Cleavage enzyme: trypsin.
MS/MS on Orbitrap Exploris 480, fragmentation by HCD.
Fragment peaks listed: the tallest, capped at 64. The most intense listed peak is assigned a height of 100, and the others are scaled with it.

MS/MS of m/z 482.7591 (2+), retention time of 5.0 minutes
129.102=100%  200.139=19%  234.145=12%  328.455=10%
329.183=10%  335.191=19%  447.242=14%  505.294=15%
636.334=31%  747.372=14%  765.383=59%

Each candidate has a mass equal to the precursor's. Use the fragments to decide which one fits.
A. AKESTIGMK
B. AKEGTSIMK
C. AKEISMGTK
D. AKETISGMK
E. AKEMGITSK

AKEMGITSK, choice E. Series b and y, matched ions: 5 for A, 5 for B, 5 for C, 5 for D and 8 for E.

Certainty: almost certain
Fragment assignments: 129.102 y1-H2O, 765.383 y7, 636.334 y6, 200.139 b2, 335.191 y3, 505.294 y5, 747.372 y7-H2O, 447.242 y8^2+, 234.145 y2, 329.183 b3